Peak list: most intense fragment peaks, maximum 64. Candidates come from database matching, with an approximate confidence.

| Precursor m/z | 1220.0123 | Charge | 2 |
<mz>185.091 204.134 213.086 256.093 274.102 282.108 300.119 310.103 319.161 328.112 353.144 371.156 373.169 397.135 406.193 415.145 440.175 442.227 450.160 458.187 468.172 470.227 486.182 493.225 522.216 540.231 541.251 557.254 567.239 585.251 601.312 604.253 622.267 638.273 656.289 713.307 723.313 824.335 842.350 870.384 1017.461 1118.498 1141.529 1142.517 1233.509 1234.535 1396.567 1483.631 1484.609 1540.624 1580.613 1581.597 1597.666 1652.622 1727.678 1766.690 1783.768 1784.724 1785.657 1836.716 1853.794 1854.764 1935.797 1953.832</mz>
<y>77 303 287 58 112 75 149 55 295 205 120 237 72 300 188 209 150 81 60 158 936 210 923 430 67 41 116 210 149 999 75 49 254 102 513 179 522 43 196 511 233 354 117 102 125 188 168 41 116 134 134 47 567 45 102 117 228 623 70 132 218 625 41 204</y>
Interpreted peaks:
| m/z | ion |
|---|---|
| 204.134 | y2+ +GK |
| 319.161 | y3+ +N(deam) |
| 406.193 | y4+ +S |
| 493.225 | y5+ +S |
| 622.267 | y6+ +E |
| 723.313 | y7+ +T |
| 870.384 | y8+ +F |
| 1017.461 | y9+ +F |
| 1118.498 | y10+ +T |
| 1483.631 | y13+ +SYD |
| 1540.624 | y14+ +G |
| 1597.666 | y15+ +G |
| 1854.764 | y18+ +AGE |
| 1953.832 | y19+ +V |
| 213.086 | b2+ +DP |
| 328.112 | b3+ +D |
| 415.145 | b4+ +S |
| 486.182 | b5+ +A |
| 585.251 | b6+ +V |
| 656.289 | b7+ +A |
| 713.307 | b8+ +G |
| 842.350 | b9+ +E |
| 604.253 | y6-H2O+ |
| 1766.690 | y17-NH3+ |
| 310.103 | b3-H2O+ |
| 397.135 | b4-H2O+ |
| 468.172 | b5-H2O+ |
| 567.239 | b6-H2O+ |
| 638.273 | b7-H2O+ |
| 824.335 | b9-H2O+ |
| 185.091 | a2+ |
| 300.119 | a3+ |
| 458.187 | a5+ |
| 557.254 | a6+ |
| 256.093 | DSA-H2O internal |
| 274.102 | DSA internal |
| 371.156 | PDSA internal |
| 373.169 | DSAV internal |
| 470.227 | PDSAV internal |
Top candidate: DPDSAVAGEGGSYDTFFTESSN(deam)GK, 99%
PTMs: deamidation on N22
Chemical formula: C103H147N25O44
Monoisotopic mass: 2438.0034 Da
Matched intensity: 78%
Backbone bonds with an ion: 19 of 23
Protein: Tubulin alpha chain (SMACR_04628, A0A8S9A4Y9)
Organism: Sordaria macrospora
Order not shown by the fragments: D1-P2, S12-D14, G23-K24

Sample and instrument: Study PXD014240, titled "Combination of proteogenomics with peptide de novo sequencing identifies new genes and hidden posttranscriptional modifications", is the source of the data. Sample source (organism): Sordaria macrospora. Sample details: strain: R19027 (wild type); genotype: wild type; genome: PRJNA391581; material: mycelium; time: 7 days; medium: BMM liquid medium; method: trypsin digestion, pH 8. Cleaved with trypsin.